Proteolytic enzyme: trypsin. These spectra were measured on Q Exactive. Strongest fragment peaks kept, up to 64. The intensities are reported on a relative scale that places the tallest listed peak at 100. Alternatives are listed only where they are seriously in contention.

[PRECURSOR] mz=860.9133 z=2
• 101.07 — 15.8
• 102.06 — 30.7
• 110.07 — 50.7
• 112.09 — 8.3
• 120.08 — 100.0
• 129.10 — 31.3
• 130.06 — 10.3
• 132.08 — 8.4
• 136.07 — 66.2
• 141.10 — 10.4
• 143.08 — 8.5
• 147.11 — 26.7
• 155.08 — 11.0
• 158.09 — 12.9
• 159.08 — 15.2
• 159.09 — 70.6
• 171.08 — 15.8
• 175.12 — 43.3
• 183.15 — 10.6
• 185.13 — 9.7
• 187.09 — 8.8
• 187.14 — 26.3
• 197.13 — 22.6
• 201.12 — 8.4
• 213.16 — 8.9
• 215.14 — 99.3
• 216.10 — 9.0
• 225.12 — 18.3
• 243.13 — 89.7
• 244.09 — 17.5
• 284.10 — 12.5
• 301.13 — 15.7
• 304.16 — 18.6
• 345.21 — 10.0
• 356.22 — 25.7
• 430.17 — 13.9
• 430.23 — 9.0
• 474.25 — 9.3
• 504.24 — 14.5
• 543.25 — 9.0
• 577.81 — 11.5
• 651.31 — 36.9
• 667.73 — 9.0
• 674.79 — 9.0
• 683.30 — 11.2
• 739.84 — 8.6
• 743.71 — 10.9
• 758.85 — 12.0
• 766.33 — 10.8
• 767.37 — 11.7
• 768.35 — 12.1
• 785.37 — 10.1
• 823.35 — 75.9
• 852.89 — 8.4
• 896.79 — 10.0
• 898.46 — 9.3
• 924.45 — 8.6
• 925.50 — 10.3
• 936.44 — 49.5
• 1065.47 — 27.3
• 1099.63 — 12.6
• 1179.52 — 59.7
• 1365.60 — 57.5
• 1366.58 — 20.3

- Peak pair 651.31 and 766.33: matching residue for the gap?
  The interval measures 115.02 and matches aspartate (D), residue mass 115.03.

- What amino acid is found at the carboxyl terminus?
  Arginine (R)

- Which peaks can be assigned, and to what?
  175.12: y1 +R; 304.16: y2 +E; 504.24: y4 +AE; 651.31: y5 +F; 766.33: y6 +D; 823.35: y7 +G; 936.44: y8 +I; 1065.47: y9 +E; 1179.52: y10 +N; 1365.60: y11 +W; 683.30: y11++; 739.84: y12++ +I; 243.13: b2 +EL; 356.22: b3 +I; 785.37: b6 +WNE; 898.46: b7 +I; 158.09: y1-NH3; 674.79: y11-NH3++; 225.12: b2-H2O; 767.37: b6-H2O; 768.35: b6-NH3; 102.06: a1; 215.14: a2; 216.10: int. NE-CO; 244.09: int. NE; 301.13: int. WN; 430.17: int. WNE; 543.25: int. IWNE; 112.09: immonium R-NH3; 120.08: immonium F; 159.09: immonium W

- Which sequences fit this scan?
  1. ELIWNEIGDFAEER | secure, 99%

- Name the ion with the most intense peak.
  mz=120.08; ion=immonium F; description=the immonium ion of phenylalanine

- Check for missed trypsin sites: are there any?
  No, none.

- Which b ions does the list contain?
  b2, b3, b6 and b7.

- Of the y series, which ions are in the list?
  y1, y2, y4, y5, y6, y7, y8, y9, y10, y11 and y12.